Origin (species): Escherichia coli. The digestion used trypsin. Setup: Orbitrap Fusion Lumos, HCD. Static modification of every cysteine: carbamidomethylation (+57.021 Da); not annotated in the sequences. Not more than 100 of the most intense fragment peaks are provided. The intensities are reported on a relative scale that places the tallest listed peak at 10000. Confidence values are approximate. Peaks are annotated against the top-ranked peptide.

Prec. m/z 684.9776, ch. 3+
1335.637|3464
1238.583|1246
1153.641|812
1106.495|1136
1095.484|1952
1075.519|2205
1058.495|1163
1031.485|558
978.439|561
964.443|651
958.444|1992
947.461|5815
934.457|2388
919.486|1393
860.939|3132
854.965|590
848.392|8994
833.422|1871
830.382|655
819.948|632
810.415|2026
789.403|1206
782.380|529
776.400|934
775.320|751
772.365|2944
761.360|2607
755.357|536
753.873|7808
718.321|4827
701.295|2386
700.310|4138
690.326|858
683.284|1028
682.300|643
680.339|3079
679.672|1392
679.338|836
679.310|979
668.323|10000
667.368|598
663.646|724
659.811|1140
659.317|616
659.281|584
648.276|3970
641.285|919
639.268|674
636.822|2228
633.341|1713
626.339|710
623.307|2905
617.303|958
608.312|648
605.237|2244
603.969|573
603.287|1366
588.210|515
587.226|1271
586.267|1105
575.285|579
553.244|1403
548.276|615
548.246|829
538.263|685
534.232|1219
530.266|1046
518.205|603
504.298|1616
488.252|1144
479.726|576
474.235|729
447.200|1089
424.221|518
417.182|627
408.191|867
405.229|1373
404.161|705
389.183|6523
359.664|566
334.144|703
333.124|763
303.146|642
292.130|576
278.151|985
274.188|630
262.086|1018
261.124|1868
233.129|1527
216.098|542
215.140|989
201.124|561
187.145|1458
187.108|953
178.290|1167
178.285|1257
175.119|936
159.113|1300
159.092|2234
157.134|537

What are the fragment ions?
159.092 → Imm-W
175.119 → y1
274.188 → y2
405.229 → y3
479.726 → b8(2+)
504.298 → y4
548.246 → y9(2+)
553.244 → b9(2+)
633.341 → y5
639.268 → b11(2+)
641.285 → y10(2+)
659.281 → b6
663.646 → parent-CH4SO(3+)
772.365 → b7
775.320 → b13(2+)
776.400 → y6
833.422 → y7
958.444 → b8
1031.485 → y9-CH4SO
1095.484 → y9

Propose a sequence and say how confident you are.
  AGHEYTLWM(ox)DGE(me)EVMVR 0.90

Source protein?
UPF0231 protein YacL (yacL, P0A8E6), residues 59 to 75.

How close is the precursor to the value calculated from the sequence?
Calculation gives m/z 684.9766, hence an error of +1.4 ppm.

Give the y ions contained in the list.
y1, y2, y3, y4, y5, y6, y7, y9 and y10.

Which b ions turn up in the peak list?
b6, b7, b8, b9, b11 and b13.